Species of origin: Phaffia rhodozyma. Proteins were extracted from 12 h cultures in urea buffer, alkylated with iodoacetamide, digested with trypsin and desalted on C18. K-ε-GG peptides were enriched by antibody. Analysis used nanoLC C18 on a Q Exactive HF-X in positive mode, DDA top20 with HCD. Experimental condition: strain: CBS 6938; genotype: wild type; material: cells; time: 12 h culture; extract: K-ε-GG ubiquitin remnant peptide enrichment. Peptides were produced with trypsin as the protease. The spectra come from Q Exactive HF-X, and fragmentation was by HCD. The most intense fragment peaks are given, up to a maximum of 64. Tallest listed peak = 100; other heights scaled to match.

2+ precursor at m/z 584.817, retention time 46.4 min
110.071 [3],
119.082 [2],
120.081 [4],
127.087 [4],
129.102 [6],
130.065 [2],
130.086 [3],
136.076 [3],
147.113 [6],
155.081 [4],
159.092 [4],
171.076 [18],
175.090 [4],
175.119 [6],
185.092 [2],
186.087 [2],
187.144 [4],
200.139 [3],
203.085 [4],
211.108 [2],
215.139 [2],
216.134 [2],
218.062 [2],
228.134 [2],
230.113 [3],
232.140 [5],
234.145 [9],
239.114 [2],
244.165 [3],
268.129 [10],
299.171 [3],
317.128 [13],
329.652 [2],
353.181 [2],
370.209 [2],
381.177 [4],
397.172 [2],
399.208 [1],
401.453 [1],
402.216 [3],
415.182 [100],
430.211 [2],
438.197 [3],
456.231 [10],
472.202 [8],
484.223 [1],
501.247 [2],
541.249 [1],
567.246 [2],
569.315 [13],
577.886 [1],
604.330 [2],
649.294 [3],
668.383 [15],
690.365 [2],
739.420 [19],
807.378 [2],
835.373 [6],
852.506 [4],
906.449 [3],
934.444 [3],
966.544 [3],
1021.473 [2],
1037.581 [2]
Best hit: MANLAVIGSHR
Chance of being right: 99%
Runners-up: n/a
Monoisotopic mass: 1167.6183 Da
Explained intensity: 30%
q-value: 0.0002
Protein: Alpha-1,4 glucan phosphorylase (A0A0F7ST63)
Protein positions: 494-504
Neutral mass: 1167.619 Da
Fragment assignments: Imm-H at 110.07, a2 at 175.09, y1 at 175.12, b2 at 203.09, int ANL at 299.17, b3 at 317.13, int ANLA at 370.21, y3 at 399.21, a4 at 402.22, b4 at 430.21, y4 at 456.23, b5-NH3 at 484.22, b5 at 501.25, y5 at 569.32, y6 at 668.38, y7 at 739.42, y8 at 852.51, y9 at 966.54, y10 at 1037.58